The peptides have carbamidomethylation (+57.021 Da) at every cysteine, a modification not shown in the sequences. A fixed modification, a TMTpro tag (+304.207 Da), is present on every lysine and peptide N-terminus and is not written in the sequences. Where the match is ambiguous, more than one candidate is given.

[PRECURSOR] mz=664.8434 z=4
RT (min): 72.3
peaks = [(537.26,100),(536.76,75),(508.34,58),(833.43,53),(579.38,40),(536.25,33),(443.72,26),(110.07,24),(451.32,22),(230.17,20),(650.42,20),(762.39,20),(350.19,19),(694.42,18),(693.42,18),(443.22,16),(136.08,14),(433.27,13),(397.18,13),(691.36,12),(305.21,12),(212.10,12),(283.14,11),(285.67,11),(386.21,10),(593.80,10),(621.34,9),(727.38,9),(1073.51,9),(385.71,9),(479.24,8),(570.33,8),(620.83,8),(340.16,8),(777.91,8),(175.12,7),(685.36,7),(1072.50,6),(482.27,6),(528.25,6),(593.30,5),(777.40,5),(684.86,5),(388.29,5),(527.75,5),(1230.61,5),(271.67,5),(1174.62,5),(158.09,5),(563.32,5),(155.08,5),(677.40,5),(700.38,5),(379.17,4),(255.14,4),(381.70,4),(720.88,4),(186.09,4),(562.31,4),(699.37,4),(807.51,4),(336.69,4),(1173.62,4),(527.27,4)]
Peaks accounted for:
y1 +R: 175.12
y4 +TNH: 527.27
y6 +SL: 727.38
b7++: 563.32
b8++ +D: 620.83
b9++ +Q: 684.86
b11++ +AN: 777.40
y1-NH3: 158.09
Imm-H: 110.07
Imm-Y: 136.08
intact tag: 305.21
b8++ iso1: 621.34
b9++ iso1: 685.36
b11++ iso1: 777.91
Possible sequences: {"IRDAHLDDQANYNVSLTNHR": "fairly confident, 90%"}
Elemental formula: C106[13C]7H179N35[15N]2O37; Intensity explained: 14%; Taxon: Homo sapiens; Neutral mass: 2655.344 Da

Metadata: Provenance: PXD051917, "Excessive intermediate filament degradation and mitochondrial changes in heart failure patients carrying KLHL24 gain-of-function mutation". The biological material was derived from Homo sapiens. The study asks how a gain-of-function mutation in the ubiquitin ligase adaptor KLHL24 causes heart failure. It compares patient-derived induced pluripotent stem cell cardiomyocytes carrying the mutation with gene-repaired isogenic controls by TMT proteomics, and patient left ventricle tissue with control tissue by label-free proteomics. Protein cleavage by trypsin. Fragment spectra were generated by HCD and measured on Orbitrap Exploris 480.